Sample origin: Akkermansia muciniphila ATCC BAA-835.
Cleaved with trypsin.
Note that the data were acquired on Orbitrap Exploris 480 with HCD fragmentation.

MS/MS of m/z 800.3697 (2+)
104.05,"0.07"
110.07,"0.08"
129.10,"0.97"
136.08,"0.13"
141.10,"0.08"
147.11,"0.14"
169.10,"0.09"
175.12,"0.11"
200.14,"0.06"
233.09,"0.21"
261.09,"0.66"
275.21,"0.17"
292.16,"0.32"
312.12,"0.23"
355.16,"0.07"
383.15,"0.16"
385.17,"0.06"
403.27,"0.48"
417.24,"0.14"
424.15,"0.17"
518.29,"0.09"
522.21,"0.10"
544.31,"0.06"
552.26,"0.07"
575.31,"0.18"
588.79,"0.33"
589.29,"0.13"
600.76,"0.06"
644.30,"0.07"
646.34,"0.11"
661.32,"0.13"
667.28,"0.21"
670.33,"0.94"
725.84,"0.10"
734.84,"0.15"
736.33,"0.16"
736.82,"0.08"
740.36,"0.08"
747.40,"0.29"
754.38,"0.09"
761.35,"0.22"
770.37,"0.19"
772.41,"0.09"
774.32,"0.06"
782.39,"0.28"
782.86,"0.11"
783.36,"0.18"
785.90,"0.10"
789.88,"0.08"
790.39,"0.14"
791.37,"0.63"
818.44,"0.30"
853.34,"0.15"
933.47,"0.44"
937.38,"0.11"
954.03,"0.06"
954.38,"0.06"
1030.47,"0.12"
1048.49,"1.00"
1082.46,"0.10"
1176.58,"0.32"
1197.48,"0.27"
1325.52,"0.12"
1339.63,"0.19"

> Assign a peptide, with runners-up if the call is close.
MEYKDDATAGN[+0.9840]GAKK
Chance of being right: 99%
Not ruled out: n/a

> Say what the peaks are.
ion	m/z
imm. M	104.05
y1-18	129.10
imm. Y	136.08
y1	147.11
internal AK	200.14
a2	233.09
b2	261.09
y2	275.21
internal YK	292.16
y4	403.27
b3	424.15
y5	518.29
b4	552.26
y6	575.31
y12(2+)	588.79
y13-18(2+)	661.32
b5	667.28
y13(2+)	670.33
y14-18(2+)	725.84
y14(2+)	734.84
y8	747.40
p-18(2+)	791.37
y9	818.44
b7	853.34
y10	933.47
b8	954.38
y11-18	1030.47
y11	1048.49
b10	1082.46
y12	1176.58
b11	1197.48
b13	1325.52
y13	1339.63

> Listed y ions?
y1, y2, y4, y5, y6, y8, y9, y10, y11, y12, y13 and y14.